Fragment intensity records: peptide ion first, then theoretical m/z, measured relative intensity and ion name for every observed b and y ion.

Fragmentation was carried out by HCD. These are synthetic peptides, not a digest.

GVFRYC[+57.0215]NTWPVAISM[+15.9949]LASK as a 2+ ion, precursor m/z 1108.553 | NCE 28
m_z = 234.145 | intensity = 22 | id = y2
m_z = 305.182 | intensity = 11 | id = y3
m_z = 418.266 | intensity = 21 | id = y4
m_z = 565.301 | intensity = 9 | id = y5
m_z = 623.330 | intensity = 8 | id = b5
m_z = 652.333 | intensity = 47 | id = y6
m_z = 726.348 | intensity = 10 | id = b12²⁺
m_z = 765.417 | intensity = 27 | id = y7
m_z = 836.455 | intensity = 24 | id = y8
m_z = 956.466 | intensity = 8 | id = b16²⁺
m_z = 956.974 | intensity = 10 | id = y16²⁺
m_z = 998.451 | intensity = 18 | id = b8
m_z = 1032.576 | intensity = 56 | id = y10
m_z = 1035.500 | intensity = 35 | id = b18²⁺
m_z = 1184.531 | intensity = 100 | id = b9
m_z = 1380.652 | intensity = 33 | id = b11
m_z = 1451.689 | intensity = 10 | id = b12
m_z = 1564.773 | intensity = 30 | id = b13

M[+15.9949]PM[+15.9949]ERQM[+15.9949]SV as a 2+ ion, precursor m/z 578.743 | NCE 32
m_z = 118.086 | intensity = 20 | id = y1
m_z = 205.118 | intensity = 57 | id = y2
m_z = 245.095 | intensity = 33 | id = b2
m_z = 352.154 | intensity = 11 | id = y3
m_z = 392.131 | intensity = 9 | id = b3
m_z = 403.170 | intensity = 25 | id = b6²⁺
m_z = 456.699 | intensity = 15 | id = y7²⁺
m_z = 476.688 | intensity = 29 | id = b7²⁺
m_z = 480.212 | intensity = 6 | id = y4
m_z = 505.226 | intensity = 100 | id = y8²⁺
m_z = 520.204 | intensity = 22 | id = b8²⁺
m_z = 636.313 | intensity = 30 | id = y5
m_z = 677.275 | intensity = 6 | id = b5
m_z = 765.356 | intensity = 62 | id = y6
m_z = 805.333 | intensity = 15 | id = b6
m_z = 912.391 | intensity = 55 | id = y7
m_z = 1009.444 | intensity = 62 | id = y8

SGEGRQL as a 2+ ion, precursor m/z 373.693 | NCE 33
m_z = 132.102 | intensity = 20 | id = y1
m_z = 145.061 | intensity = 42 | id = b2
m_z = 260.160 | intensity = 8 | id = y2
m_z = 274.103 | intensity = 2 | id = b3
m_z = 416.262 | intensity = 9 | id = y3
m_z = 473.283 | intensity = 100 | id = y4
m_z = 487.226 | intensity = 8 | id = b5
m_z = 602.326 | intensity = 39 | id = y5
m_z = 615.284 | intensity = 2 | id = b6
m_z = 659.347 | intensity = 46 | id = y6

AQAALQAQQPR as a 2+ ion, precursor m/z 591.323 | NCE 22
m_z = 175.119 | intensity = 3 | id = y1
m_z = 200.103 | intensity = 100 | id = b2
m_z = 271.140 | intensity = 77 | id = b3
m_z = 272.172 | intensity = 99 | id = y2
m_z = 342.177 | intensity = 63 | id = b4
m_z = 364.196 | intensity = 2 | id = y6²⁺
m_z = 400.230 | intensity = 49 | id = y3
m_z = 420.738 | intensity = 6 | id = y7²⁺
m_z = 455.261 | intensity = 58 | id = b5
m_z = 456.257 | intensity = 12 | id = y8²⁺
m_z = 491.775 | intensity = 37 | id = y9²⁺
m_z = 528.289 | intensity = 44 | id = y4
m_z = 555.804 | intensity = 10 | id = y10²⁺
m_z = 583.320 | intensity = 59 | id = b6
m_z = 599.326 | intensity = 85 | id = y5
m_z = 654.357 | intensity = 19 | id = b7
m_z = 727.385 | intensity = 88 | id = y6
m_z = 782.416 | intensity = 16 | id = b8
m_z = 840.469 | intensity = 56 | id = y7
m_z = 910.474 | intensity = 29 | id = b9
m_z = 911.506 | intensity = 49 | id = y8
m_z = 982.543 | intensity = 70 | id = y9
m_z = 1007.527 | intensity = 1 | id = b10

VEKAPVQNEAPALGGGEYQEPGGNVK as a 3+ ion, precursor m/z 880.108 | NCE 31
m_z = 147.113 | intensity = 5 | id = y1
m_z = 229.118 | intensity = 6 | id = b2
m_z = 246.181 | intensity = 2 | id = y2
m_z = 263.155 | intensity = 2 | id = b5²⁺
m_z = 286.164 | intensity = 2 | id = y6²⁺
m_z = 357.213 | intensity = 4 | id = b3
m_z = 360.224 | intensity = 2 | id = y3
m_z = 417.246 | intensity = 3 | id = y4
m_z = 428.250 | intensity = 14 | id = b4
m_z = 433.740 | intensity = 2 | id = b8²⁺
m_z = 474.267 | intensity = 5 | id = y5
m_z = 496.246 | intensity = 1 | id = y9²⁺
m_z = 498.261 | intensity = 5 | id = b9²⁺
m_z = 525.303 | intensity = 3 | id = b5
m_z = 533.780 | intensity = 4 | id = b10²⁺
m_z = 571.320 | intensity = 100 | id = y6
m_z = 582.306 | intensity = 8 | id = b11²⁺
m_z = 617.825 | intensity = 3 | id = b12²⁺
m_z = 624.372 | intensity = 4 | id = b6
m_z = 700.362 | intensity = 21 | id = y7
m_z = 702.841 | intensity = 2 | id = y14²⁺
m_z = 752.430 | intensity = 5 | id = b7
m_z = 759.899 | intensity = 1 | id = b16²⁺
m_z = 786.886 | intensity = 17 | id = y16²⁺
m_z = 822.405 | intensity = 2 | id = y17²⁺
m_z = 824.420 | intensity = 2 | id = b17²⁺
m_z = 828.421 | intensity = 13 | id = y8
m_z = 866.473 | intensity = 2 | id = b8
m_z = 991.484 | intensity = 19 | id = y9
m_z = 995.516 | intensity = 7 | id = b9
m_z = 1066.553 | intensity = 17 | id = b10
m_z = 1120.527 | intensity = 4 | id = y10
m_z = 1177.548 | intensity = 6 | id = y11
m_z = 1234.570 | intensity = 17 | id = y12
m_z = 1291.591 | intensity = 34 | id = y13
m_z = 1347.727 | intensity = 3 | id = b13
m_z = 1404.675 | intensity = 8 | id = y14
m_z = 1475.713 | intensity = 3 | id = y15
m_z = 1572.765 | intensity = 8 | id = y16
m_z = 1643.802 | intensity = 1 | id = y17

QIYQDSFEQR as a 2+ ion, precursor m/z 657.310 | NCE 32
m_z = 175.119 | intensity = 18 | id = y1
m_z = 242.150 | intensity = 15 | id = b2
m_z = 303.178 | intensity = 21 | id = y2
m_z = 405.213 | intensity = 4 | id = b3
m_z = 432.220 | intensity = 8 | id = y3
m_z = 579.289 | intensity = 11 | id = y4
m_z = 648.299 | intensity = 47 | id = b5
m_z = 666.321 | intensity = 46 | id = y5
m_z = 781.348 | intensity = 58 | id = y6
m_z = 909.406 | intensity = 38 | id = y7
m_z = 1072.469 | intensity = 100 | id = y8
m_z = 1185.553 | intensity = 5 | id = y9

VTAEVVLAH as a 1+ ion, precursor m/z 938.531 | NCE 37
m_z = 156.077 | intensity = 80 | id = y1
m_z = 201.123 | intensity = 18 | id = b2
m_z = 227.114 | intensity = 45 | id = y2
m_z = 272.160 | intensity = 10 | id = b3
m_z = 340.198 | intensity = 19 | id = y3
m_z = 401.203 | intensity = 100 | id = b4
m_z = 439.266 | intensity = 10 | id = y4
m_z = 500.271 | intensity = 52 | id = b5
m_z = 599.340 | intensity = 9 | id = b6

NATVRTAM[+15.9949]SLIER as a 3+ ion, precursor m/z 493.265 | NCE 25
m_z = 175.119 | intensity = 3 | id = y1
m_z = 186.087 | intensity = 13 | id = b2
m_z = 287.135 | intensity = 1 | id = b3
m_z = 304.162 | intensity = 2 | id = y2
m_z = 382.702 | intensity = 3 | id = y6²⁺
m_z = 417.246 | intensity = 14 | id = y3
m_z = 530.330 | intensity = 3 | id = y4
m_z = 531.274 | intensity = 1 | id = b10²⁺
m_z = 546.795 | intensity = 10 | id = y9²⁺
m_z = 596.329 | intensity = 33 | id = y10²⁺
m_z = 617.362 | intensity = 7 | id = y5
m_z = 646.853 | intensity = 100 | id = y11²⁺
m_z = 682.372 | intensity = 16 | id = y12²⁺
m_z = 714.389 | intensity = 1 | id = b7
m_z = 764.397 | intensity = 2 | id = y6

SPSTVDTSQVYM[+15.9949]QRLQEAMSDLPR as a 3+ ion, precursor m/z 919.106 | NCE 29
m_z = 175.119 | intensity = 2 | id = y1
m_z = 185.092 | intensity = 3 | id = b2
m_z = 272.124 | intensity = 2 | id = b3
m_z = 373.172 | intensity = 2 | id = b4
m_z = 385.256 | intensity = 4 | id = y3
m_z = 587.267 | intensity = 2 | id = b6
m_z = 795.890 | intensity = 2 | id = y13²⁺
m_z = 877.422 | intensity = 4 | id = y14²⁺
m_z = 919.441 | intensity = 100 | id = b16²⁺
m_z = 926.956 | intensity = 2 | id = y15²⁺
m_z = 990.985 | intensity = 2 | id = y16²⁺
m_z = 1002.474 | intensity = 4 | id = b10
m_z = 1034.501 | intensity = 4 | id = y17²⁺
m_z = 1085.001 | intensity = 3 | id = b19²⁺
m_z = 1085.025 | intensity = 3 | id = y18²⁺
m_z = 1142.538 | intensity = 11 | id = y19²⁺
m_z = 1242.597 | intensity = 3 | id = y21²⁺
m_z = 1286.113 | intensity = 3 | id = y22²⁺

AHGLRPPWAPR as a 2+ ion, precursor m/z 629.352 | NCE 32
m_z = 175.119 | intensity = 90 | id = y1
m_z = 209.103 | intensity = 74 | id = b2
m_z = 266.125 | intensity = 24 | id = b3
m_z = 272.172 | intensity = 22 | id = y2
m_z = 458.251 | intensity = 11 | id = b8²⁺
m_z = 493.770 | intensity = 9 | id = b9²⁺
m_z = 525.304 | intensity = 16 | id = y9²⁺
m_z = 535.310 | intensity = 48 | id = b5
m_z = 723.394 | intensity = 100 | id = y6
m_z = 915.495 | intensity = 27 | id = b8
m_z = 986.532 | intensity = 40 | id = b9
m_z = 1083.585 | intensity = 15 | id = b10

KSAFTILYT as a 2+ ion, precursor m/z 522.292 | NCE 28
m_z = 120.066 | intensity = 50 | id = y1
m_z = 216.134 | intensity = 1 | id = b2
m_z = 283.129 | intensity = 63 | id = y2
m_z = 287.171 | intensity = 2 | id = b3
m_z = 324.689 | intensity = 2 | id = b6²⁺
m_z = 381.231 | intensity = 6 | id = b7²⁺
m_z = 396.213 | intensity = 2 | id = y3
m_z = 434.240 | intensity = 4 | id = b4
m_z = 462.763 | intensity = 1 | id = b8²⁺
m_z = 509.297 | intensity = 1 | id = y4
m_z = 535.287 | intensity = 6 | id = b5
m_z = 610.345 | intensity = 1 | id = y5
m_z = 648.372 | intensity = 45 | id = b6
m_z = 761.456 | intensity = 100 | id = b7
m_z = 924.519 | intensity = 24 | id = b8

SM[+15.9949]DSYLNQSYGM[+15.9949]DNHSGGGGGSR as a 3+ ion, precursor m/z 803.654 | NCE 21
m_z = 235.075 | intensity = 32 | id = b2
m_z = 350.102 | intensity = 12 | id = b3
m_z = 437.134 | intensity = 16 | id = b4
m_z = 500.713 | intensity = 10 | id = y11²⁺
m_z = 600.197 | intensity = 14 | id = b5
m_z = 602.742 | intensity = 37 | id = y13²⁺
m_z = 684.273 | intensity = 24 | id = y14²⁺
m_z = 713.281 | intensity = 19 | id = b6
m_z = 727.789 | intensity = 42 | id = y15²⁺
m_z = 791.819 | intensity = 29 | id = y16²⁺
m_z = 827.324 | intensity = 8 | id = b7
m_z = 848.840 | intensity = 100 | id = y17²⁺
m_z = 905.382 | intensity = 77 | id = y18²⁺
m_z = 955.383 | intensity = 12 | id = b8
m_z = 986.914 | intensity = 43 | id = y19²⁺
m_z = 1030.430 | intensity = 28 | id = y20²⁺
m_z = 1087.943 | intensity = 60 | id = y21²⁺

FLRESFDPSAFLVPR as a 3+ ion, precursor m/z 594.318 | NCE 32
m_z = 175.119 | intensity = 7 | id = y1
m_z = 242.666 | intensity = 1 | id = y4²⁺
m_z = 261.160 | intensity = 6 | id = b2
m_z = 272.172 | intensity = 19 | id = y2
m_z = 316.200 | intensity = 5 | id = y5²⁺
m_z = 371.240 | intensity = 37 | id = y3
m_z = 390.706 | intensity = 1 | id = b6²⁺
m_z = 417.261 | intensity = 3 | id = b3
m_z = 443.761 | intensity = 20 | id = y8²⁺
m_z = 448.219 | intensity = 18 | id = b7²⁺
m_z = 484.324 | intensity = 58 | id = y4
m_z = 496.745 | intensity = 5 | id = b8²⁺
m_z = 540.261 | intensity = 6 | id = b9²⁺
m_z = 546.303 | intensity = 1 | id = b4
m_z = 575.780 | intensity = 4 | id = b10²⁺
m_z = 631.393 | intensity = 73 | id = y5
m_z = 633.336 | intensity = 7 | id = b5
m_z = 649.314 | intensity = 3 | id = b11²⁺
m_z = 702.430 | intensity = 40 | id = y6
m_z = 760.896 | intensity = 3 | id = y13²⁺
m_z = 780.404 | intensity = 13 | id = b6
m_z = 789.462 | intensity = 29 | id = y7
m_z = 817.438 | intensity = 1 | id = y14²⁺
m_z = 886.515 | intensity = 19 | id = y8
m_z = 895.431 | intensity = 100 | id = b7
m_z = 992.484 | intensity = 1 | id = b8
m_z = 1001.541 | intensity = 1 | id = y9
m_z = 1079.516 | intensity = 6 | id = b9
m_z = 1150.553 | intensity = 17 | id = b10
m_z = 1297.621 | intensity = 4 | id = b11